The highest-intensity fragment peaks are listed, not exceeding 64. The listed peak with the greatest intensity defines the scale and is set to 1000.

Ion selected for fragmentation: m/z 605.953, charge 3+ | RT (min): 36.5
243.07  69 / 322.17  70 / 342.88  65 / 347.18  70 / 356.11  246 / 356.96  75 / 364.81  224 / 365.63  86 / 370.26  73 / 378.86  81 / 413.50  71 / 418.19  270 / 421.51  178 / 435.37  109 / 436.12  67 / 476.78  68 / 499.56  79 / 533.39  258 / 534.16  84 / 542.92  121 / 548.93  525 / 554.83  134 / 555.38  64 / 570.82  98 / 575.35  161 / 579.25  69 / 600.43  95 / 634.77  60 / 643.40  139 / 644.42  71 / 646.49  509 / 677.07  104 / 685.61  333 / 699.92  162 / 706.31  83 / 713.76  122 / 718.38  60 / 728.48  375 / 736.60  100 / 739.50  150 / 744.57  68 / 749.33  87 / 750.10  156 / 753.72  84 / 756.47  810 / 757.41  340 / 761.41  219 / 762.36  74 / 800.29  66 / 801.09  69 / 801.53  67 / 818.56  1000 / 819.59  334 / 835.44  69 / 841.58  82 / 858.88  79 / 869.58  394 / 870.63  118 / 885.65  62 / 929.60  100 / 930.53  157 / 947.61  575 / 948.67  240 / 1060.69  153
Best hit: IGRDENALEGDLDNER
P(correct): 0.99
Modified residues: none; Intensity explained: 60%; Bonds covered: 8 of 15; Precursor neutral mass: 1814.837 Da; Order not fixed by the main ion series: I1-N6, N14-R16
Assignments:
- b7^2+, 378.86
- b8^2+, 435.37
- y4, 533.39
- precursor-18^3+, 600.43
- y5, 646.49
- b6, 685.61
- b13^2+, 699.92
- a7, 728.48
- y13-18^2+, 736.60
- b7-17, 739.50
- y6-17, 744.57
- b7, 756.47
- b7 isotope, 757.41
- y6, 761.41
- y6 isotope, 762.36
- y7-17, 801.53
- y7, 818.56
- y7 isotope, 819.59
- b8, 869.58
- b8 isotope, 870.63
- y8-17, 930.53
- y8, 947.61
- y8 isotope, 948.67
- y9, 1060.69

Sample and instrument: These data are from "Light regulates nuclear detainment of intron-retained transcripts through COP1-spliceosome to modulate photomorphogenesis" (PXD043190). The sample was taken from Arabidopsis thaliana. Experimental condition: genotype: DCS4 overexpression (Flag tag); treatment: immunoprecipitation bait DCS4 (Flag tag). Digestion enzyme: trypsin. Instrument used: Orbitrap Fusion. Fragmentation used: HCD. Fragment tolerance: 0.5 m/z.